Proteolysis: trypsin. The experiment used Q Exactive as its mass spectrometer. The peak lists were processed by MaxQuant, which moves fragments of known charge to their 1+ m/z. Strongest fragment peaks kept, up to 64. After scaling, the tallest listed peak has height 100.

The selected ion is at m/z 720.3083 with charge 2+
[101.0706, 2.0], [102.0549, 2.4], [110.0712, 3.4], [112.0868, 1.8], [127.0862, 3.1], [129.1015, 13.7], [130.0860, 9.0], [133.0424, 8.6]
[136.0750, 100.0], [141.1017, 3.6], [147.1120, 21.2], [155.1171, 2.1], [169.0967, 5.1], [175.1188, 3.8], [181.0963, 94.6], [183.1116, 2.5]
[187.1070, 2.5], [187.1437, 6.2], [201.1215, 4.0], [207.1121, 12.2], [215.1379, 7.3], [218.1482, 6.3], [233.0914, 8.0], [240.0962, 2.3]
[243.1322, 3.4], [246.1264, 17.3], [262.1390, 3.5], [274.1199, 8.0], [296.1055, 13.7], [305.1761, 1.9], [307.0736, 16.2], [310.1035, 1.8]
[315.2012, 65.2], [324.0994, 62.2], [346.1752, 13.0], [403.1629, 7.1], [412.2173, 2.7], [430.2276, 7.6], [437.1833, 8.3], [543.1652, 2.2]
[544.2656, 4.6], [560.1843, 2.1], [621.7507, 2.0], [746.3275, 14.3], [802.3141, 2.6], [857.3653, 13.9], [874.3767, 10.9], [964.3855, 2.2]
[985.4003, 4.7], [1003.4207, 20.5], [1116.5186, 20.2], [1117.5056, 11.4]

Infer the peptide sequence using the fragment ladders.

The precursor has m/z 720.3083 and charge 2+, which gives a neutral mass of 1438.602 Da.

y ions in order from the C-terminus, measured from water plus a proton (19.018):
y1 147.1120: +128.0942 = K
y2 218.1482: +71.0362 = A
y3 315.2012: +97.0530 = P
y4 430.2276: +115.0264 = D
y5 544.2656: +114.0380 = N
y7 746.3275: +202.0619 = a mass that would fit A + M, or D + S
y8 874.3767: +128.0492 = Q
y9 1003.4207: +129.0440 = E
y10 1116.5186: +113.0979 = L/I
From: last y ion; to: whole peptide (MH+); difference: 323.09 = a mass that would fit C(+57.02) + Y

For the b series, read from the N-terminus and start from a proton (1.007):
b2 324.0994: +323.0921 = a mass that would fit C(+57.02) + Y
b3 437.1833: +113.0839 = L/I

From these steps alone: {323.0921}LEQ{202.0619}NDPAK. Each L may be isoleucine.

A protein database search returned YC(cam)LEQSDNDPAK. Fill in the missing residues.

323.0921 = YC(cam) (calculated 323.094)
202.0619 = SD (calculated 202.059)
The whole peptide comes to 1438.603 Da, against 1438.602 measured.

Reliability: 99%
Explained peaks:
ion	m/z
immonium Y	136.0750
y3+	315.2012
b2+	324.0994
y1+	147.1120
y9+	1003.4207
y10+	1116.5186
int C(cam)L-CO	246.1264
y7+	746.3275
y8-NH3+	857.3653
y1-H2O+	129.1015
a2+	296.1055
y8+	874.3767
y1-NH3+	130.0860
immonium C(cam)	133.0424
b3+	437.1833
int C(cam)L	274.1199
y4+	430.2276
int LE-CO	215.1379
int C(cam)LE	403.1629
y2+	218.1482
int PA	169.0967
y5+	544.2656
y2-NH3+	201.1215
int PA-CO	141.1017
int LE	243.1322
y4-H2O+	412.2173
immonium E	102.0549
immonium Q	101.0706